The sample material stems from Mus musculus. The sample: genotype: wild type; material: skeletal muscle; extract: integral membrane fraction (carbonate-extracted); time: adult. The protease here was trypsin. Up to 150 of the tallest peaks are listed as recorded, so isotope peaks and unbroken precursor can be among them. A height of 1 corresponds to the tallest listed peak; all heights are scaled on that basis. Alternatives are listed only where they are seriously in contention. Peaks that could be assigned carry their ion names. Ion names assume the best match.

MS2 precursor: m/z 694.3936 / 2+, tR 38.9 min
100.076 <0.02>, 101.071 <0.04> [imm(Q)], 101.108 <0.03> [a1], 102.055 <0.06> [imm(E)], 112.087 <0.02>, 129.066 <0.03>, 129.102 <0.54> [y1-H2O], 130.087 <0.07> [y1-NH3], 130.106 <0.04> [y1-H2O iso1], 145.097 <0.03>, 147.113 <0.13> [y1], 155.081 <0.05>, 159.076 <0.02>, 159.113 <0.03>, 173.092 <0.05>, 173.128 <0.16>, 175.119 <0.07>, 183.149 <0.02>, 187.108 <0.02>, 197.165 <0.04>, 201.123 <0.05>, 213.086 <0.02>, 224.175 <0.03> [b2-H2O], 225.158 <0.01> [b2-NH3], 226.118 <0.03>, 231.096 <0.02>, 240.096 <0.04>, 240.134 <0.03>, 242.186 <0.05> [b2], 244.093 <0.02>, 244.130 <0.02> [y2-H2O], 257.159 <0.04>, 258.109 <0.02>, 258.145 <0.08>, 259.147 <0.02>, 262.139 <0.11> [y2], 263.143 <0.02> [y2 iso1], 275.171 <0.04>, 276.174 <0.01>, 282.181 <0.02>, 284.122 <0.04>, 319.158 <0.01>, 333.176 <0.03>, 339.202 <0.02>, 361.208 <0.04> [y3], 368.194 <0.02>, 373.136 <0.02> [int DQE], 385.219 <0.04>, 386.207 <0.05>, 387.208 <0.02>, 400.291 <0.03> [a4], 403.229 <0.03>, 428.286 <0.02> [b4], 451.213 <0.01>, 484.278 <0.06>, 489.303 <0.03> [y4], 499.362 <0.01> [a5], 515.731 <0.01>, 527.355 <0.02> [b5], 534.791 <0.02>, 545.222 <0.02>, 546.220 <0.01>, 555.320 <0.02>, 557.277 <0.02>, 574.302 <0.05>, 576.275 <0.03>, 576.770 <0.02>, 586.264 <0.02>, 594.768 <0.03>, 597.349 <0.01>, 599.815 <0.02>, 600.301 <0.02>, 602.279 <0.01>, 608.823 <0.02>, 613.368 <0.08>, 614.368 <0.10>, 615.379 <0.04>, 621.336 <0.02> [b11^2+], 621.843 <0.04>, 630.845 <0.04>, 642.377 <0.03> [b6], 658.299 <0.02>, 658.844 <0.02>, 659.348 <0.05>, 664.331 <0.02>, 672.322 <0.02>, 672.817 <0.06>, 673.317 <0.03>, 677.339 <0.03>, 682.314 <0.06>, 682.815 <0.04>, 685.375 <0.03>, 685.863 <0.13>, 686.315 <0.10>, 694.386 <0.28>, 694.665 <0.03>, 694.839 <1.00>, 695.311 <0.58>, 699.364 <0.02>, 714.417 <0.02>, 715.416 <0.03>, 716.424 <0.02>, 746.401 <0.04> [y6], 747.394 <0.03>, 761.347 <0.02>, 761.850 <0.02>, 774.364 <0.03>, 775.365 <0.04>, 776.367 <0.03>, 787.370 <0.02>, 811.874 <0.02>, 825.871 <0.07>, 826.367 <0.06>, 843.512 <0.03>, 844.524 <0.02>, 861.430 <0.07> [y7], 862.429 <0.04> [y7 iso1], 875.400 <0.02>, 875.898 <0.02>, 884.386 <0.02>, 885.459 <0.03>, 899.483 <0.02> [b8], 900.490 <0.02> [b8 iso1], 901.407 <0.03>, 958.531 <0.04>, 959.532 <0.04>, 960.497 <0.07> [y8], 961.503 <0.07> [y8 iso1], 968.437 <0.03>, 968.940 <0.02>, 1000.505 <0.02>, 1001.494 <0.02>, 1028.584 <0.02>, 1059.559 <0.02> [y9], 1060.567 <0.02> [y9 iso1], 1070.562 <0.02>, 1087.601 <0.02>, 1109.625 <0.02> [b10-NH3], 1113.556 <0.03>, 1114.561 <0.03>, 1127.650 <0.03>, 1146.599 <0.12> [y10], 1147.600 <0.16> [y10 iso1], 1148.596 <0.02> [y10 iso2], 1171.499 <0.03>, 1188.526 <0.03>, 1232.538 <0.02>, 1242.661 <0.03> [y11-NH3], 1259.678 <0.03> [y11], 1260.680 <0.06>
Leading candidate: KLSVVDQEKVDK
Estimated confidence: secure
Close rivals: -
Molecular formula: C60H106N16O21
Explained intensity: 28%
Bond coverage: 10 of 11
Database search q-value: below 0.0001
Protein match: Beta-enolase (Eno3, P21550)
Taxon: Mus musculus
Measured neutral mass: 1386.773 Da
Residues whose order the peaks leave open: Q7-E8